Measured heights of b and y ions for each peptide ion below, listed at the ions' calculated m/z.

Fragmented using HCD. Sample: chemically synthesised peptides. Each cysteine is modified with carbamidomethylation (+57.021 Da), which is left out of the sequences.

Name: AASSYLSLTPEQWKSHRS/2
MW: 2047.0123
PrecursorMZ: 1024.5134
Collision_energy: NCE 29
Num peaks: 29
143.081 3 b(2)+
230.114 3 b(3)+
262.151 6 y(2)+
317.146 3 b(4)+
399.210 8 y(3)+
480.209 11 b(5)+
486.242 26 y(4)+
577.789 6 y(9)++
593.293 8 b(6)+
614.337 10 y(5)+
628.313 3 y(10)++
680.325 6 b(7)+
728.371 12 y(12)++
784.913 9 y(13)++
793.409 4 b(8)+
800.416 10 y(6)+
866.444 6 y(14)++
894.457 9 b(9)+
909.960 6 y(15)++
928.475 12 y(7)+
953.476 7 y(16)++
971.992 8 b(17)++
1057.517 4 y(8)+
1154.570 100 y(9)+
1255.618 49 y(10)+
1368.702 21 y(11)+
1455.734 34 y(12)+
1568.818 9 y(13)+
1731.881 2 y(14)+

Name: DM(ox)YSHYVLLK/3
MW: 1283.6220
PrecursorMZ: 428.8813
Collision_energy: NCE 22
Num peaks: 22
147.113 10 y(1)+
187.144 1 y(3)++
260.197 4 y(2)+
263.070 17 b(2)+
318.210 4 y(5)++
325.616 4 b(5)++
373.281 10 y(3)+
386.739 15 y(6)++
407.147 3 b(6)++
426.133 1 b(3)+
430.255 34 y(7)++
456.681 3 b(7)++
472.349 8 y(4)+
511.787 100 y(8)++
513.224 2 b(8)++
585.305 10 y(9)++
635.413 10 y(5)+
772.472 3 y(6)+
813.287 2 b(6)+
859.504 1 y(7)+
912.356 3 b(7)+
1025.440 3 b(8)+

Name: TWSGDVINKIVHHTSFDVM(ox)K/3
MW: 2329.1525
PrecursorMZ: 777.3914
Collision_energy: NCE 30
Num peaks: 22
147.113 19 y(1)+
288.134 83 b(2)+
294.148 21 y(2)+
375.166 9 b(3)+
393.217 11 y(3)+
490.729 6 y(8)++
559.258 7 y(9)++
729.382 7 y(12)++
742.344 9 y(6)+
759.367 11 b(7)+
786.404 11 y(13)++
842.946 20 y(14)++
892.480 16 y(15)++
969.479 17 b(17)++
978.504 21 y(17)++
980.451 20 y(8)+
1001.505 7 b(9)+
1019.013 8 b(18)++
1022.020 100 y(18)++
1092.531 9 b(19)++
1117.510 15 y(9)+
1216.578 10 y(10)+

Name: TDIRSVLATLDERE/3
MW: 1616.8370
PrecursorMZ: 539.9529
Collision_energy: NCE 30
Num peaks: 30
148.060 3 y(1)+
217.082 8 b(2)+
287.153 1 b(5)++
304.162 8 y(2)+
330.166 2 b(3)+
331.161 8 y(5)++
336.687 8 b(6)++
381.685 7 y(6)++
393.229 8 b(7)++
417.204 1 y(7)++
428.748 4 b(8)++
433.204 52 y(3)+
473.746 1 y(8)++
479.272 4 b(9)++
486.267 3 b(4)+
523.280 1 y(9)++
548.231 100 y(4)+
573.299 6 b(5)+
644.846 2 y(11)++
661.315 46 y(5)+
672.367 45 b(6)+
701.388 9 y(12)++
735.899 1 b(13)++
758.902 3 y(13)++
762.363 43 y(6)+
785.452 33 b(7)+
833.400 26 y(7)+
856.489 26 b(8)+
946.484 3 y(8)+
957.536 12 b(9)+

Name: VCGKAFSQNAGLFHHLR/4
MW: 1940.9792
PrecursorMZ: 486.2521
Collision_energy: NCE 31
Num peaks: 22
175.119 42 y(1)+
260.106 24 b(2)+
281.664 27 y(4)++
288.203 17 y(2)+
355.198 21 y(5)++
425.262 57 y(3)+
440.251 54 y(7)++
475.770 49 y(8)++
516.260 10 b(5)+
532.791 39 y(9)++
542.627 13 y(14)+++
561.634 41 y(15)+++
562.321 65 y(4)+
596.820 9 y(10)++
614.978 100 y(16)+++
640.336 34 y(11)++
663.328 16 b(6)+
709.389 51 y(5)+
713.871 27 y(12)++
749.389 50 y(13)++
822.473 10 y(6)+
879.495 42 y(7)+

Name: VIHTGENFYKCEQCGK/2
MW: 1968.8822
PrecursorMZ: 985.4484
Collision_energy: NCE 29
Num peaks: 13
204.134 6 y(2)+
350.219 100 b(3)+
364.165 33 y(3)+
451.266 35 b(4)+
492.223 12 y(4)+
621.266 14 y(5)+
637.330 13 b(6)+
781.297 36 y(6)+
879.372 40 y(14)++
898.442 15 b(8)+
909.392 27 y(7)+
1072.455 15 y(8)+
1519.630 16 y(12)+